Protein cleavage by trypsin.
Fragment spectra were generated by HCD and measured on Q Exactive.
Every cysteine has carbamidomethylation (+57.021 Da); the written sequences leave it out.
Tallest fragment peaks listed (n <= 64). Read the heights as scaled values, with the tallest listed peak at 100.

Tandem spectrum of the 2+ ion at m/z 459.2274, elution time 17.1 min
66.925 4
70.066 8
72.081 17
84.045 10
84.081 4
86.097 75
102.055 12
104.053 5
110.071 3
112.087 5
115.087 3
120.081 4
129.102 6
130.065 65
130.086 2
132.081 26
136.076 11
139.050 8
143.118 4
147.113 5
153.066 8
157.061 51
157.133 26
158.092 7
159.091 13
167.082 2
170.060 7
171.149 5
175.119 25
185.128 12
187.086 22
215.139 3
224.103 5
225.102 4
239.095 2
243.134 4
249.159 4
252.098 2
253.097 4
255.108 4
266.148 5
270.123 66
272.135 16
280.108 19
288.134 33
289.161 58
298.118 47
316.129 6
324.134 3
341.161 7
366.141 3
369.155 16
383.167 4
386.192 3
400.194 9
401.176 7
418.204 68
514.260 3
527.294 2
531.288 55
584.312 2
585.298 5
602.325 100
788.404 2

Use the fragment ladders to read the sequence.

With a charge of 2+, the precursor at m/z 459.2274 amounts to 916.440 Da as a neutral molecule.

y series from the C-terminal end, starting value H2O + H+ (19.018):
y1 175.119: +156.101 = R
y2 289.161: +114.042 = N
y3 418.204: +129.043 = E
y4 531.288: +113.084 = L/I
y5 602.325: +71.037 = A
y6 788.404: +186.079 = W
Difference between MH+ and the last y ion: 129.04 = E

The spectrum matches EWALENR, whose calculated mass is 916.440 Da. The steps do not tell L from I, so the letters chosen there are not shown by the ladders.

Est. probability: 0.99
Peak annotations: 84.045 (Imm-E-H2O), 86.097 (Imm-L/I), 102.055 (a1), 112.087 (Imm-R-NH3), 157.133 (int AL-CO), 158.092 (y1-NH3), 159.091 (Imm-W), 175.119 (y1), 185.128 (int AL), 215.139 (int LE-CO), 243.134 (int LE), 266.148 (y4(2+)), 272.135 (y2-NH3), 288.134 (a2), 289.161 (y2), 298.118 (b2-H2O), 316.129 (b2), 369.155 (b3-H2O), 386.192 (y6-NH3(2+)), 400.194 (y3-H2O), 401.176 (y3-NH3), 418.204 (y3), 514.260 (y4-NH3), 531.288 (y4), 584.312 (y5-H2O), 585.298 (y5-NH3), 602.325 (y5), 788.404 (y6)